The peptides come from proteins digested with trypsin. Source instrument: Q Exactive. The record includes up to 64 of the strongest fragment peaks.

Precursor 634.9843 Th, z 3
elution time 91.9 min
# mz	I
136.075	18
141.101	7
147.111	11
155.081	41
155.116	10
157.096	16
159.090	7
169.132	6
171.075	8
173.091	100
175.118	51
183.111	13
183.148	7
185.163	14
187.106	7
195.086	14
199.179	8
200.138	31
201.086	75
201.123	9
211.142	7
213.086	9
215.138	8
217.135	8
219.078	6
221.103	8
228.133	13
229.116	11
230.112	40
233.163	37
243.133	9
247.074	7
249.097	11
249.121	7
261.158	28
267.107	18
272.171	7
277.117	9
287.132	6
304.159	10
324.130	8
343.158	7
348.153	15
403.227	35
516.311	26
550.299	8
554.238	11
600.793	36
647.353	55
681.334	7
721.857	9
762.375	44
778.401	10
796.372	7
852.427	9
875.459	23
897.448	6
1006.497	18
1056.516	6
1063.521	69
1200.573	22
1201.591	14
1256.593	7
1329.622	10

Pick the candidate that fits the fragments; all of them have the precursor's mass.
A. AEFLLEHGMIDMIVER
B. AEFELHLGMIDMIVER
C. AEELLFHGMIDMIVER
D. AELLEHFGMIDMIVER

Option A. Matched b and y fragment ions: 18 for A, 14 for B, 14 for C and 12 for D.

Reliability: 99%
Peak identities: 173.091 -> a2, 175.118 -> y1, 195.086 -> HG internal, 201.086 -> b2, 201.123 -> ID-CO internal, 215.138 -> LE-CO internal, 219.078 -> DM-CO internal, 229.116 -> ID internal, 233.163 -> FL-CO internal, 243.133 -> LE internal, 247.074 -> DM internal, 249.097 -> EH-H2O internal, 249.121 -> EF-CO internal, 261.158 -> FL internal, 267.107 -> EH internal, 277.117 -> EF internal, 287.132 -> y2-NH3, 304.159 -> y2, 324.130 -> EHG internal, 348.153 -> b3, 403.227 -> y3, 516.311 -> y4, 600.793 -> y10 2+, 647.353 -> y5, 721.857 -> y12 2+, 762.375 -> y6, 778.401 -> y13 2+, 875.459 -> y7, 897.448 -> b8, 1006.497 -> y8, 1063.521 -> y9, 1200.573 -> y10, 1256.593 -> b11, 1329.622 -> y11